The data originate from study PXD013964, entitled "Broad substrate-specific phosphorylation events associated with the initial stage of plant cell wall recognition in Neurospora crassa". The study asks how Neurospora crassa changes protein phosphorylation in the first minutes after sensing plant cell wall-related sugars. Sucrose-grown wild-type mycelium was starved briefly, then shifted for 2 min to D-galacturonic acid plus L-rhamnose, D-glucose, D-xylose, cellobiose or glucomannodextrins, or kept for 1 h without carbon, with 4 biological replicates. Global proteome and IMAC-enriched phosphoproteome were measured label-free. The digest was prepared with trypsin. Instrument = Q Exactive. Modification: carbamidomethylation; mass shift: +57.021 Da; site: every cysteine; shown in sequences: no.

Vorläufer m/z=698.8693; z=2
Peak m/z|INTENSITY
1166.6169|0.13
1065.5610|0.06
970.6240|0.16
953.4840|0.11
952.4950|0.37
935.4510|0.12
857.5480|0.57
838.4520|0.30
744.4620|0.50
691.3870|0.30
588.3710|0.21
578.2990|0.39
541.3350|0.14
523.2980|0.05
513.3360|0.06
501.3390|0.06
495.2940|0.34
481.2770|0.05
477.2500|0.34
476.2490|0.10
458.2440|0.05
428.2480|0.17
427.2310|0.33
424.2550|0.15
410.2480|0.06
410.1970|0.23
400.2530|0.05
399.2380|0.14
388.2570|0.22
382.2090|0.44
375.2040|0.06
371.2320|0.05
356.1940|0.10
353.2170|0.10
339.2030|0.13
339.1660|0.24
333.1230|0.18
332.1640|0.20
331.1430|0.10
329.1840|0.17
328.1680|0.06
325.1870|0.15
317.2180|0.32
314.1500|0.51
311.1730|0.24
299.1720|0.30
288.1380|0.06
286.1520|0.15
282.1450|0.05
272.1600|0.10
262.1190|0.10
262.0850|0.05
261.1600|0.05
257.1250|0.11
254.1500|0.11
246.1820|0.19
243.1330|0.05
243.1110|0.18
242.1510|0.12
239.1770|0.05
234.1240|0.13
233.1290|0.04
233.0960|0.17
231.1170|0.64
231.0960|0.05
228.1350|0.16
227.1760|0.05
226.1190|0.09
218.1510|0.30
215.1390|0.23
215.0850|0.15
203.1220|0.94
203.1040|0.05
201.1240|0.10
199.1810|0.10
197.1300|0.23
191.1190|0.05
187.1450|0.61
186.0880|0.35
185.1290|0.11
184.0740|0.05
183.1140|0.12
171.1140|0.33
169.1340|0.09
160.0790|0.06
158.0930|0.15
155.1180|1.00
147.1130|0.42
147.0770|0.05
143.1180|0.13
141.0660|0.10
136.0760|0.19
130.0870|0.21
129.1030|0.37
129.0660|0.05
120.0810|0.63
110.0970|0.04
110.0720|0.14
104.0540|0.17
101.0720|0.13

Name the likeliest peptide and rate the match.
VMTLNFLTCAVK
Conf.: 99%
Lower-ranked matches: n/a

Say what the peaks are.
104.0540 [imm. M], 120.0810 [imm. F], 129.1030 [y1-18], 130.0870 [y1-17], 147.1130 [y1], 203.1220 [a2], 231.1170 [b2], 246.1820 [y2], 311.1730 [TLN-18 internal], 317.2180 [y3], 329.1840 [TLN internal], 331.1430 [CAV internal], 332.1640 [b3], 333.1230 [TCA internal], 375.2040 [LNF internal], 476.2490 [TLNF internal], 477.2500 [y4], 578.2990 [y5], 691.3870 [y6], 838.4520 [y7], 952.4950 [y8], 1166.6169 [y10]

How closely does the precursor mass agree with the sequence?
The theoretical value, m/z 698.8700, yields a relative error of -1.0 ppm.